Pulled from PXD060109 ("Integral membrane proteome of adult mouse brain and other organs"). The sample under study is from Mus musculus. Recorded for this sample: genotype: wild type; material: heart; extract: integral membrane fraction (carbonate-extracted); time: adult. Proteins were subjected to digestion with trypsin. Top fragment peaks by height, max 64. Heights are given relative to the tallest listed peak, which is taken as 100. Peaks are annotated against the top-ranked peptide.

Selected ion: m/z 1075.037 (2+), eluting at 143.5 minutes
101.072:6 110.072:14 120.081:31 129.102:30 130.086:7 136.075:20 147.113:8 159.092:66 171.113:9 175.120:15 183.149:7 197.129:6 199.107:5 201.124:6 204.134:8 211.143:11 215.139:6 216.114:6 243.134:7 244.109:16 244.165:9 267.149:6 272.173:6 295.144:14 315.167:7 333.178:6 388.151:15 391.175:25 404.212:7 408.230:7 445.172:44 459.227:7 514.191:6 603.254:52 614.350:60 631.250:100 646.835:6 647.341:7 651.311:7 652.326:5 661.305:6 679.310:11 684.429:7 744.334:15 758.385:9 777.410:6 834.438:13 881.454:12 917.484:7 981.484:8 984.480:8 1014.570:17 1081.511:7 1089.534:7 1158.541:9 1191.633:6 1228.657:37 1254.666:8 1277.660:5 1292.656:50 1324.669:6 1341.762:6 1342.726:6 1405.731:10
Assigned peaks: 147.113 -> y1 +K, 204.134 -> y2 +G, 333.178 -> y3 +E, 404.212 -> y4 +A, 614.350 -> y6 +PL, 777.410 -> y7 +Y, 834.438 -> y8 +G, 981.484 -> y9 +M[Oxidation], 1292.656 -> y12 +PTL, 646.835 -> y12^2, 1405.731 -> y13 +I, 881.454 -> y16^2 +GWI, 388.151 -> b3 +[Gln->pyro-Glu]-QEF, 445.172 -> b4 +G, 631.250 -> b5 +W, 744.334 -> b6 +I, 129.102 -> y1-18, 130.086 -> y1-17, 315.167 -> y3-18, 1228.657 -> y12-64, 603.254 -> a5, 171.113 -> internal PT-28, 183.149 -> internal IP-28, 197.129 -> internal TL-18, 199.107 -> internal PT, 211.143 -> internal IP, 215.139 -> internal TL, 216.114 -> internal GW-28, 244.109 -> internal GW, 391.175 -> internal FGW, 459.227 -> internal PTLM[Oxidation], 679.310 -> internal PTLM[Oxidation]GY, 101.072 -> immonium Q, 120.081 -> immonium F, 136.075 -> immonium Y, 159.092 -> immonium W, 647.341 -> y12^2 M+1
Matches:
  [Gln->pyro-Glu]-QEFGWIIPTLM[Oxidation]GYPLAEGK	confident, 99%
PTMs: cyclisation to pyroglutamate on the N-terminus and oxidation on M11
Chemical formula: C102H149N21O28S
Calculated monoisotopic mass: 2148.0602 Da
Bond coverage: 13 of 18